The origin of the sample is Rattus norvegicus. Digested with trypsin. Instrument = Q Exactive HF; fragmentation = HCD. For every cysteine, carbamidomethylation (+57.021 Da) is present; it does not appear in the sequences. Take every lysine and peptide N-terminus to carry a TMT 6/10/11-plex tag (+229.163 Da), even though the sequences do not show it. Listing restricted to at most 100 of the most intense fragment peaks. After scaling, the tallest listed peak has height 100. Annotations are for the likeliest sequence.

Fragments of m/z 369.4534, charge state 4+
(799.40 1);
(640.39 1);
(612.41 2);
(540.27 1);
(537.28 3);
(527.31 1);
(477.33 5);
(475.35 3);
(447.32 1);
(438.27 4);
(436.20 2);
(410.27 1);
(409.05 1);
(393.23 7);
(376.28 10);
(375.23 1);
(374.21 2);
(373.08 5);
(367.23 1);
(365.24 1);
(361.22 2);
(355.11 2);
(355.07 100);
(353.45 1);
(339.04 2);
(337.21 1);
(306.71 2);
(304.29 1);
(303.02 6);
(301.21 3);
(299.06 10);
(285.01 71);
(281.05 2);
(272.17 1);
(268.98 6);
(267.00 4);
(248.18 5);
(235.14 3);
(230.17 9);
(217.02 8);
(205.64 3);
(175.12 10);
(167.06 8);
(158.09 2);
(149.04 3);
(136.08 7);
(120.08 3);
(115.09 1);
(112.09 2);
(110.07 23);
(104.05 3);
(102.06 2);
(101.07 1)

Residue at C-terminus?
Lysine, symbol K.

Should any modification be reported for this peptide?
Yes, it has oxidation on M2.

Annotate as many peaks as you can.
{"110.07": "immonium H", "376.28": "y(1)", "230.17": "cleaved tag", "393.23": "b(1)", "136.08": "immonium Y", "475.35": "y(2)", "104.05": "immonium M", "306.71": "y(3) 2+", "102.06": "immonium E", "612.41": "y(3)", "540.27": "b(2)", "799.40": "b(5)-CH4SO", "353.45": "precursor-CH4SO 4+", "365.24": "a(1)"}

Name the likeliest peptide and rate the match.
YM(ox)EGHHVK (very strong, 99%)